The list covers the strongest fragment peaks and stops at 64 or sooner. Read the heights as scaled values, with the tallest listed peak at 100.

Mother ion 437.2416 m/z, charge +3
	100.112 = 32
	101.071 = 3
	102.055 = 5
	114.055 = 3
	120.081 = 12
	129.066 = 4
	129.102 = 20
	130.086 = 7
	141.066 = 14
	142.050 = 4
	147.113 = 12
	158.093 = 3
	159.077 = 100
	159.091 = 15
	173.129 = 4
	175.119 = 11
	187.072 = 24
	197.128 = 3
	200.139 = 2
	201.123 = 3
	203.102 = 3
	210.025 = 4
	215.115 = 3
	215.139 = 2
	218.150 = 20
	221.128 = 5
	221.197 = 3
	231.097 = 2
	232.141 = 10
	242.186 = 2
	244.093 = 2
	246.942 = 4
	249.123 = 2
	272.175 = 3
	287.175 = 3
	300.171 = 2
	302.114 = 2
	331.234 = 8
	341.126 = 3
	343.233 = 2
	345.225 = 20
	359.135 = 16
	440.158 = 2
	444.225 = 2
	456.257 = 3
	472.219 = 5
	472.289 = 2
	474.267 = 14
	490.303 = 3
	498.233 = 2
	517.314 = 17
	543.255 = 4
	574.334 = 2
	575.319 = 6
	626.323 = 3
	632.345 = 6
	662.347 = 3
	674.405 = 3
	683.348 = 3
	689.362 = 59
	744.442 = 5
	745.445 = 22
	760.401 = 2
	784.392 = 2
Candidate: KLTFTGSTEIGR
ID confidence: firm
PTMs: none
Chemical formula: C57H96N16O19
Monoisotopic mass: 1308.7038 Da
Explained intensity: 18%
Neutral mass: 1308.703 Da
Fragment matches:
m/z 345.225: y3
m/z 474.267: y4
m/z 120.081: imm(F)
m/z 175.119: y1
m/z 232.141: y2
m/z 575.319: y5
m/z 102.055: imm(E)
m/z 490.303: b4
m/z 456.257: y4-H2O
m/z 287.175: b5-H2O 2+
m/z 215.115: y2-NH3
m/z 158.093: y1-NH3
m/z 662.347: y6
m/z 343.233: b3
m/z 472.289: b4-H2O
m/z 242.186: b2

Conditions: enzyme=trypsin. Data were collected on Orbitrap Fusion. Where isotope peaks gave a fragment's charge, it was converted to its singly charged m/z.